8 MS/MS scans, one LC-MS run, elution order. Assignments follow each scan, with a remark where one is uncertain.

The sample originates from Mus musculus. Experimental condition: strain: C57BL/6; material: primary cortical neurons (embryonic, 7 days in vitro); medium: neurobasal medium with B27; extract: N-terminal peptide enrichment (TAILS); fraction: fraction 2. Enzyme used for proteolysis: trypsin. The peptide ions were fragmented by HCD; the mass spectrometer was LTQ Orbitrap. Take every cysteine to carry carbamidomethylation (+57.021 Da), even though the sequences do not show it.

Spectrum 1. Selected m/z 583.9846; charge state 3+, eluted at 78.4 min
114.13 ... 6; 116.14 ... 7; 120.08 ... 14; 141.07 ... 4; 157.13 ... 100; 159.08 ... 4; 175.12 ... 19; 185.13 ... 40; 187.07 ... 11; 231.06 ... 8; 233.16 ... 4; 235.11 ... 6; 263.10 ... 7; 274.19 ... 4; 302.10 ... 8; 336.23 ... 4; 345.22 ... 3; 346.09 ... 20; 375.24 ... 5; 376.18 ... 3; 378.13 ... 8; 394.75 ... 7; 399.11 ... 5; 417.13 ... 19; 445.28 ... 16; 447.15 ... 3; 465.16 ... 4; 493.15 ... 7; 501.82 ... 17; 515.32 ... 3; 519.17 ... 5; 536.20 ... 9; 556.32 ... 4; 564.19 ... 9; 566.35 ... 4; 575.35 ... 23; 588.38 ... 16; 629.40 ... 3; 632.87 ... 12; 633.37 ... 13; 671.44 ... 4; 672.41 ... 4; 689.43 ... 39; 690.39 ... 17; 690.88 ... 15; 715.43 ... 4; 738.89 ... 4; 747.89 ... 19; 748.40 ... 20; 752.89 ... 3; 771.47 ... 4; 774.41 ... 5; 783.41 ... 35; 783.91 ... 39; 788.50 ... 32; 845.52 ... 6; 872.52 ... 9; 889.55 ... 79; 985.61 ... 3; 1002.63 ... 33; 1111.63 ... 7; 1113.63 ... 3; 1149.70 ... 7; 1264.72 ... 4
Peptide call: ALADDDFLTVTGK[+28.0313]TVR
Confidence: highly likely, 90%
Backbone bonds with an ion: 12 of 15
Order not shown by the fragments: A1-L2, G12-K13
Interpreted peaks: y_1 175.12, y_2 274.19, y_3 375.24, y_5 588.38, y_6 689.43, y_6^2 345.22, y_7 788.50, y_7^2 394.75, y_8 889.55, y_8^2 445.28, y_9 1002.63, y_9^2 501.82, y_10 1149.70, y_10^2 575.35, y_11 1264.72, y_11^2 632.87, y_13^2 747.89, y_14^2 783.41, b_2 185.13, y_6-17 672.41, y_7-17 771.47, y_8-17 872.52, y_10-18^2 566.35, y_14-18^2 774.41, a_2 157.13, internal-TG-18 141.07, internal-TG 159.08, internal-AD 187.07, internal-DD 231.06, internal-DF-28 235.11, internal-DF 263.10, internal-ADD 302.10, internal-DDD 346.09, internal-DFL 376.18, internal-DDF 378.13, internal-ADDD 417.13, internal-DDDF 493.15, immonium F 120.08, y_11^2 M+1 633.37, y_13^2 M+1 748.40, y_14^2 M+1 783.91

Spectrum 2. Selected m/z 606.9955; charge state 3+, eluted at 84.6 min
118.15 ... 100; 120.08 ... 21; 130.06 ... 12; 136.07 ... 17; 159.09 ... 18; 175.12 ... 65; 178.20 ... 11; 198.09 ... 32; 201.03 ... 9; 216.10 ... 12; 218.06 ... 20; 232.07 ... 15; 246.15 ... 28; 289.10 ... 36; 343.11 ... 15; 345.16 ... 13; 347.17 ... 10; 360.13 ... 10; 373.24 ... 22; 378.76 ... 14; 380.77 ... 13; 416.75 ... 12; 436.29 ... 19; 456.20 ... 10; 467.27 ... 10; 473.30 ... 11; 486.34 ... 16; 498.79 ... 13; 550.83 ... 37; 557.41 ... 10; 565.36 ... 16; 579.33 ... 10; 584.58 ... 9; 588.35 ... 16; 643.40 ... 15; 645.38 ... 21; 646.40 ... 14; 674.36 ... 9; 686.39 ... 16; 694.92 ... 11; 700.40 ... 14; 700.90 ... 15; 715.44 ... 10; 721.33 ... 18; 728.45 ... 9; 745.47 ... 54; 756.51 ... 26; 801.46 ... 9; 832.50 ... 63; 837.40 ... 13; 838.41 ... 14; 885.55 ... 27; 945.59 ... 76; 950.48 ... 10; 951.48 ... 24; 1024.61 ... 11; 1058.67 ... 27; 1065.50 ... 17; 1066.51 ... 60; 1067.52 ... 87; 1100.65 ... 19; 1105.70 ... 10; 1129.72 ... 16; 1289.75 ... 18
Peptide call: GCALQCAILSPAFK[+28.0313]VR
Confidence: highly likely, 85%
Backbone bonds with an ion: 9 of 15
Order not shown by the fragments: G1-C2, L4-Q5, P11-V15
Interpreted peaks: y_1 175.12, y_6 745.47, y_6^2 373.24, y_7 832.50, y_7^2 416.75, y_8 945.59, y_8^2 473.30, y_9 1058.67, y_10 1129.72, y_10^2 565.36, y_11 1289.75, y_11^2 645.38, y_14^2 801.46, b_2 218.06, b_3 289.10, y_6-17 728.45, y_12-18^2 700.40, y_12-17^2 700.90, internal-CAL 345.16, internal-QCA 360.13, immonium F 120.08

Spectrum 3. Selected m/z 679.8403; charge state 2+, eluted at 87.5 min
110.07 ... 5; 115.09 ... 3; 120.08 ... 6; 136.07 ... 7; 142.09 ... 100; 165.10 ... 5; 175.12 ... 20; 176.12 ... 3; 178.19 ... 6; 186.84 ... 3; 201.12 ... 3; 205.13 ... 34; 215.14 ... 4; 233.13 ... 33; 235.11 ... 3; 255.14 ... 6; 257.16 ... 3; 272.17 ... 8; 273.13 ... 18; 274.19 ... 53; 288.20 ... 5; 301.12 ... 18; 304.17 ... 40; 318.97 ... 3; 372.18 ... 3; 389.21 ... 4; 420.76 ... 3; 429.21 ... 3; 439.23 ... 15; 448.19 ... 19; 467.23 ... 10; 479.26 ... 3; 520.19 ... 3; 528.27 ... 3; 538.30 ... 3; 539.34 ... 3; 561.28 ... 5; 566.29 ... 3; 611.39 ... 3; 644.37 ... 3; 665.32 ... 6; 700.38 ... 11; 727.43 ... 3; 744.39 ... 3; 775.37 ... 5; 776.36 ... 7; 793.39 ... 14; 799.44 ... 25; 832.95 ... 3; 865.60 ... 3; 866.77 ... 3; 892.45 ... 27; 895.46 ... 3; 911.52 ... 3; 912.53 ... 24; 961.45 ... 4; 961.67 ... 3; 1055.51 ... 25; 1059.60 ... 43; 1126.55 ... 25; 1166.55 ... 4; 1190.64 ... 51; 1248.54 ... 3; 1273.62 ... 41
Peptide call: [+28.0313]-GFAYVQFEDVR
Confidence: highly likely, 90%
Backbone bonds with an ion: 9 of 10
Order not shown by the fragments: F7-E8
Interpreted peaks: y_1 175.12, y_2 274.19, y_3 389.21, y_5 665.32, y_6 793.39, y_7 892.45, y_8 1055.51, y_9 1126.55, y_10 1273.62, b_2 233.13, b_3 304.17, b_4 467.23, y_2-17 257.16, y_3-17 372.18, y_6-18 775.37, y_6-17 776.36, b_10-18 1166.55, a_2 205.13, a_4 439.23, immonium F 120.08, immonium Y 136.07

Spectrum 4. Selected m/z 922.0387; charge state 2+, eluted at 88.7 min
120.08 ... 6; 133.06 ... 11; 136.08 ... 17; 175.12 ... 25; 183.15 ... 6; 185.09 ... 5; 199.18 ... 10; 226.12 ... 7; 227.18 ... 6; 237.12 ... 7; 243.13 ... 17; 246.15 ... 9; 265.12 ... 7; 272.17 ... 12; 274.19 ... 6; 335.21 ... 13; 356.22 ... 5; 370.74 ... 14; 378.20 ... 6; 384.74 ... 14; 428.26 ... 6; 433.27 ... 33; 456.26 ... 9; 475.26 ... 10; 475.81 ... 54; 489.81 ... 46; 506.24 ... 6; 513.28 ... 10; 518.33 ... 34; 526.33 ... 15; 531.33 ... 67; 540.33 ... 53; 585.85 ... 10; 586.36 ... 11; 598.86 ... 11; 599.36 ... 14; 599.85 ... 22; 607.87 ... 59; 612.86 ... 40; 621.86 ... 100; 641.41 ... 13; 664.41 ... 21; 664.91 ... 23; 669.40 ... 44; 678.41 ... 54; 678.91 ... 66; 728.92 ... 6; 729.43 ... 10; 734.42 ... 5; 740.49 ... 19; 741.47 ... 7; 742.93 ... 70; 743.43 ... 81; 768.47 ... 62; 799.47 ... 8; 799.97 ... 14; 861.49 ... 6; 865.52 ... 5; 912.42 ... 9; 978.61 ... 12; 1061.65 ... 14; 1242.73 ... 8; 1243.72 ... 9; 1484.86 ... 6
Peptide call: GNQK[+28.0313]GK[+28.0313]VPITYLELLN
Confidence: highly likely, 85%
Backbone bonds with an ion: 12 of 15
Order not shown by the fragments: G1-K4
Interpreted peaks: y_1 133.06, y_2 246.15, b_4 456.26, b_5 513.28, b_6 669.40, b_7 768.47, b_8 865.52, b_8^2 433.27, b_9 978.61, b_9^2 489.81, b_10^2 540.33, b_11 1242.73, b_11^2 621.86, b_12^2 678.41, b_13 1484.86, b_13^2 742.93, b_14^2 799.47, b_10-18 1061.65, b_10-18^2 531.33, b_11-18^2 612.86, b_13-17^2 734.42, a_4 428.26, a_6 641.41, internal-LL-28 199.18, internal-LL 227.18, internal-TY-28 237.12, internal-LE 243.13, internal-TY 265.12, internal-LEL 356.22, internal-ITY 378.20, internal-PITY 475.26, immonium Y 136.08, b_12^2 M+1 678.91, b_13^2 M+1 743.43, b_14^2 M+1 799.97

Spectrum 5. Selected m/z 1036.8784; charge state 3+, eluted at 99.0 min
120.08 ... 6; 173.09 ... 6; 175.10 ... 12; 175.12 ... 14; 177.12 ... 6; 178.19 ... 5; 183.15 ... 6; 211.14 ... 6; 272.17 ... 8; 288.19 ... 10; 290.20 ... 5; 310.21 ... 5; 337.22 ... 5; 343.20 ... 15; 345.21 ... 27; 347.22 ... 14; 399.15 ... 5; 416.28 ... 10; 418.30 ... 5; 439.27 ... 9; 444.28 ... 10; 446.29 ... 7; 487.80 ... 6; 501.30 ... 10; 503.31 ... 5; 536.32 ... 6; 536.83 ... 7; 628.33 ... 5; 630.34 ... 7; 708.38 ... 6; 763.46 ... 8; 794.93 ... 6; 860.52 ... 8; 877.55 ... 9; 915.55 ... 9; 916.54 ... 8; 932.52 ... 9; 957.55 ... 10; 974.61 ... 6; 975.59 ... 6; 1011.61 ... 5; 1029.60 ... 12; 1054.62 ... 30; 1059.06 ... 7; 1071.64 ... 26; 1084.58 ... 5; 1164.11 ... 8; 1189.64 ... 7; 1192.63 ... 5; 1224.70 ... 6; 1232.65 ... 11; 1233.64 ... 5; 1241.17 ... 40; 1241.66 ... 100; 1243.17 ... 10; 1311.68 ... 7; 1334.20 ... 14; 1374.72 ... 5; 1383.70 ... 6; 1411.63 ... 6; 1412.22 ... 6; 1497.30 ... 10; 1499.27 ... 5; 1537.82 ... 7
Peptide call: [+28.0313]-SGLGVGEPGPLGGSAAGESQMGLPPPPAALRPR
Confidence: about even, 40%
Interpreted peaks: y_1 175.12, y_2 272.17, y_8 877.55, y_8^2 439.27, y_9 974.61, y_9^2 487.80, y_10 1071.64, y_10^2 536.32, y_22^2 1059.06, y_24^2 1164.11, y_25^2 1192.63, y_26^2 1241.17, y_28^2 1334.20, y_29^2 1383.70, y_30^2 1412.22, y_32^2 1497.30, b_2 173.09, b_4 343.20, b_7 628.33, y_7-17 763.46, y_8-17 860.52, y_9-17 957.55, y_10-17 1054.62, y_12-17 1224.70, y_26-17^2 1232.65, b_17-18 1374.72, internal-PL-28 183.15, internal-PL 211.14

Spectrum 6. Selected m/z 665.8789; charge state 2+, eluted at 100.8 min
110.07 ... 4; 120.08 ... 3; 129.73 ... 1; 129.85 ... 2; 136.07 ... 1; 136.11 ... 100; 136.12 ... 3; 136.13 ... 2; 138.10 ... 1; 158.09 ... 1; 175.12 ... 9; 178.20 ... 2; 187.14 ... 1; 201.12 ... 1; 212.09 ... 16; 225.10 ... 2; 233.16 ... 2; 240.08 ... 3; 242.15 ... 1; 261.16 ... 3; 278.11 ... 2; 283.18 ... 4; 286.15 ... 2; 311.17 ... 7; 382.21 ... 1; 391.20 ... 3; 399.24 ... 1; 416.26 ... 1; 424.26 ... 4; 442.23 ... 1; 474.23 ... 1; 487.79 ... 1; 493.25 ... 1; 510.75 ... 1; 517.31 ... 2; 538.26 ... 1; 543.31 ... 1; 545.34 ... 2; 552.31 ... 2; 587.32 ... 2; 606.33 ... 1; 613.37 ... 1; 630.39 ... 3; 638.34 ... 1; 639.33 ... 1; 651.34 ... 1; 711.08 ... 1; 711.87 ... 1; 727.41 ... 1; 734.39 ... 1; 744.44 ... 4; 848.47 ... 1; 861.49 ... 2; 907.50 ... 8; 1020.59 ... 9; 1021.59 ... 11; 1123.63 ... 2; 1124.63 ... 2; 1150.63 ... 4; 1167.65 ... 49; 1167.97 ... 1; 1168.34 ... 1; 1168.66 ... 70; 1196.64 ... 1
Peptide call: [+32.0564]-MFLYNLTLQR
Confidence: highly likely, 90%
Backbone bonds with an ion: 8 of 9
Order not shown by the fragments: L8-Q9
Interpreted peaks: y_1 175.12, y_3 416.26, y_4 517.31, y_5 630.39, y_6 744.44, y_7 907.50, y_8 1020.59, y_9 1167.65, b_2 311.17, b_3 424.26, b_4 587.32, y_1-17 158.09, y_2-17 286.15, y_3-17 399.24, y_5-17 613.37, y_6-17 727.41, y_9-17 1150.63, a_1 136.11, a_2 283.18, internal-FL-28 233.16, internal-LQ 242.15, internal-FL 261.16, internal-YN 278.11, internal-LYN 391.20, internal-FLYN 538.26, immonium F 120.08, immonium Y 136.07, y_8 M+1 1021.59, y_9 M+1 1168.66

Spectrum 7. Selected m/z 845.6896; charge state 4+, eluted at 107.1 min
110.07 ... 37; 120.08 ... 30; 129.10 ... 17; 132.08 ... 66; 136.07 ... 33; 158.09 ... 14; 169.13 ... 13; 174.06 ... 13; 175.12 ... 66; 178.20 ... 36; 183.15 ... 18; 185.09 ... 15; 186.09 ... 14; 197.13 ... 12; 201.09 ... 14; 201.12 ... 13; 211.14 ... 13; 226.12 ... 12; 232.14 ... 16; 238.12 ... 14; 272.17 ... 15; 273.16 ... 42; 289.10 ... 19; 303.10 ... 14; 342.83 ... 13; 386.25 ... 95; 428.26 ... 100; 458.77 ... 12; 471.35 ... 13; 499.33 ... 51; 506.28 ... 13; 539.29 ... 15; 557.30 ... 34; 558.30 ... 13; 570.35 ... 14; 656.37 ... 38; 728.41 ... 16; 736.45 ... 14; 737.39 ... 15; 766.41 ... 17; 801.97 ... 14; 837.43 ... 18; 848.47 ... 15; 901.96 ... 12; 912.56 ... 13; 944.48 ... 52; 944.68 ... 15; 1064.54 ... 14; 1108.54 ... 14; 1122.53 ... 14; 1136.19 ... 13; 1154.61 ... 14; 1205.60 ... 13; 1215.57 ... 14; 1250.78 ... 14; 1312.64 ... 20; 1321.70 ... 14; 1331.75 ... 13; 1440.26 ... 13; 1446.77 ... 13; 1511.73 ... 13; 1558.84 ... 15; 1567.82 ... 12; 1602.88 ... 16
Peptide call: [+28.0313]-MLLLPSAAEGQGTAITHALTSASSVCQVEPVGR
Confidence: about even, 40%
Interpreted peaks: y_1 175.12, y_2 232.14, y_4 428.26, y_5 557.30, y_6 656.37, b_2 273.16, b_3 386.25, b_4 499.33, y_1-17 158.09, b_7-18 736.45, a_1 132.08, internal-PV-28 169.13, internal-LP-28 183.15, internal-GQ 186.09, internal-PV 197.13, internal-AE 201.09, internal-LP 211.14, internal-CQ 289.10, immonium H 110.07

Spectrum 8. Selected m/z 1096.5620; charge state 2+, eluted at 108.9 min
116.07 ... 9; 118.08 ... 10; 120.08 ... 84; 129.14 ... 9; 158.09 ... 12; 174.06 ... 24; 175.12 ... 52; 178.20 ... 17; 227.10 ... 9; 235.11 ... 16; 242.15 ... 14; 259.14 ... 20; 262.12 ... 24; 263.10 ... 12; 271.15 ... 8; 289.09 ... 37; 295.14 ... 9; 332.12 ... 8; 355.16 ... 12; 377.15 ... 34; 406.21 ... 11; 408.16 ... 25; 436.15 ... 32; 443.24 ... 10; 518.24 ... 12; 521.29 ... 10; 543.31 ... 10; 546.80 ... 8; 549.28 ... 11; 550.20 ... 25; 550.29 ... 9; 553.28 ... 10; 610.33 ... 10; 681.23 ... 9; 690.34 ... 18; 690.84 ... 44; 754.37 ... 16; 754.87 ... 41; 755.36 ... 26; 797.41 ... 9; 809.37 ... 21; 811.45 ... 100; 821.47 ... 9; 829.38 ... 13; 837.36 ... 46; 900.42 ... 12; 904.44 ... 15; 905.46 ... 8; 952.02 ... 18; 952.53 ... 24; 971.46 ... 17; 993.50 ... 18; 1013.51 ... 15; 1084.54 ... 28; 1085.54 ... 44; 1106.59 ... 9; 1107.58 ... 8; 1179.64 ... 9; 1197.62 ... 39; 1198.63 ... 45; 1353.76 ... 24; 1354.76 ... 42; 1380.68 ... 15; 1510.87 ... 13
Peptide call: [+28.0313]-M[+15.9949]DFNMK[+28.0313]K[+28.0313]LASDAGIFFTR
Confidence: less likely, 25%
Close rivals: [+28.0313]-MDFNM[+15.9949]K[+28.0313]K[+28.0313]LASDAGIFFTR (less likely, 15%)
Same sequence; the site is what is uncertain.
Interpreted peaks, taking the likeliest candidate: y_1 175.12, y_7 811.45, y_9 1013.51, y_10 1084.54, y_11 1197.62, y_12 1353.76, b_9 1179.64, y_1-17 158.09, y_2-17 259.14, y_3-17 406.21, y_4-17 553.28, b_2-64 227.10, internal-AGI 242.15, internal-DFN 377.15, internal-FNMK[+28.0313] 549.28, immonium F 120.08, y_11 M+1 1198.63